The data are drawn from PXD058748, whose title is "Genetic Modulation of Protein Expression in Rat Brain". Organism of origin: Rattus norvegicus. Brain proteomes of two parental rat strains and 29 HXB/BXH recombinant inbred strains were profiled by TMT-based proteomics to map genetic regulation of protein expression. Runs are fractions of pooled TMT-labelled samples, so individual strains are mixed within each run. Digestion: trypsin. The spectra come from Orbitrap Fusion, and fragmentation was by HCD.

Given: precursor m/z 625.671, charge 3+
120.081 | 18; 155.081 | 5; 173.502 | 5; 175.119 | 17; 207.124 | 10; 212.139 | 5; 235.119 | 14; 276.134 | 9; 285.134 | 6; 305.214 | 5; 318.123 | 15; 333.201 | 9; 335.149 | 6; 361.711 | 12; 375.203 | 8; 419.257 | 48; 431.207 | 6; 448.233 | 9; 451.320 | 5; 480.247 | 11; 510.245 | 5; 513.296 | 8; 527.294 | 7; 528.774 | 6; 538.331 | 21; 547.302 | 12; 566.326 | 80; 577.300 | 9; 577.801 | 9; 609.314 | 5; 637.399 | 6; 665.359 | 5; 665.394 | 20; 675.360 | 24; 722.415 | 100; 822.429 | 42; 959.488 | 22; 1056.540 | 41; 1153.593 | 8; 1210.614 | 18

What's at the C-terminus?
R = arginine.

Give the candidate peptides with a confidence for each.
* (tmtpro)-NFVGPPHFQVIC(cam)R (0.99)

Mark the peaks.
120.08 imm F, 155.08 int. GP, 175.12 y1, 207.12 int. PH-CO, 235.12 int. PH, 276.13 int. FQ, 285.13 int. HF, 305.21 tag ion, 318.12 y2-NH3, 335.15 y2, 375.20 int. FQV, 419.26 b1, 431.21 y3-NH3, 448.23 y3, 480.25 y7++, 510.25 int. PHFQ, 527.29 b7++, 528.77 y8++, 538.33 a2, 547.30 y4, 566.33 b2, 577.30 y9++, 577.80 y9++ M+1, 609.31 int. PHFQV, 637.40 a3, 665.39 b3, 675.36 y5, 722.42 b4, 822.43 y6, 959.49 y7, 1056.54 y8, 1153.59 y9, 1210.61 y10

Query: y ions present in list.
y1, y2, y3, y4, y5, y6, y7, y8, y9 and y10.

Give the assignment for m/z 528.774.
m/z 528.774: y8++, the last 8 residues (PHFQVICR), charge 2+.

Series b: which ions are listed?
b1, b2, b3, b4 and b7.

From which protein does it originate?
Cytoplasmic FMR1-interacting protein (Cyfip1, A0ABK0LKV3), residues 914 to 926 (shared; other genes: 1).